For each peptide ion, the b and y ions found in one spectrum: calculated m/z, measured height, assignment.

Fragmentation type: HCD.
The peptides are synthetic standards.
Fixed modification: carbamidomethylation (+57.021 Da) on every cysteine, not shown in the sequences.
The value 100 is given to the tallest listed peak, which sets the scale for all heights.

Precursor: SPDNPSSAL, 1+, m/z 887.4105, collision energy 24
185.092	2	b2
414.162	40	b4
474.256	88	y5
511.215	10	b5
588.299	16	y6
598.247	29	b6
685.279	39	b7
756.316	100	b8
800.378	5	y8

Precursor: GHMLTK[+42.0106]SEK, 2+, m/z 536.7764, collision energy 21
147.113	6	y1
195.088	79	b2
326.128	33	b3
363.187	6	y3
439.212	11	b4
508.266	8	y8 2+
533.293	6	y4
540.260	3	b5
634.341	20	y5
710.365	2	b6
747.425	40	y6
797.397	2	b7
878.465	100	y7
926.440	7	b8

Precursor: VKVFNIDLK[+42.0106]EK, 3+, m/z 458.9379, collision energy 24
147.113	2	y1
228.171	7	b2
276.155	9	y2
280.176	6	y4 2+
294.679	6	b5 2+
327.239	3	b3
351.221	4	b6 2+
394.232	6	y6 2+
408.734	6	b7 2+
446.261	31	y3
474.307	3	b4
559.345	51	y4
588.350	27	b5
638.369	17	y10 2+
674.372	100	y5
701.434	5	b6
787.456	10	y6
816.461	9	b7
901.499	3	y7
929.545	2	b8

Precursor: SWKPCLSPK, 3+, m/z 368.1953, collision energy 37
147.113	40	y1
244.166	100	y2
274.119	21	b2
331.198	55	y3
351.186	17	y6 2+
402.214	1	b3
415.234	8	y7 2+
430.210	12	b7 2+
444.282	15	y4
499.266	7	b4
604.312	27	y5
659.297	3	b5
701.365	84	y6
829.460	3	y7

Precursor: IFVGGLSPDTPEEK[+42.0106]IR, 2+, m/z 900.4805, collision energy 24
175.119	4	y1
261.160	24	b2
360.228	3	b3
474.271	15	b5
563.791	7	y9 2+
587.351	12	y4
674.387	14	b7
720.870	13	y13 2+
770.404	19	y14 2+
813.446	25	y6
914.494	11	y7
1126.574	100	y9
1213.606	54	y10
1326.690	5	y11
1440.733	17	y13

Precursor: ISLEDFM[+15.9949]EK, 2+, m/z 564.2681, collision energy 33
147.113	17	y1
201.123	57	b2
276.155	4	y2
423.191	24	y3
464.210	5	y7 2+
570.259	37	y4
685.286	58	y5
814.329	78	y6
927.413	67	y7
1014.445	100	y8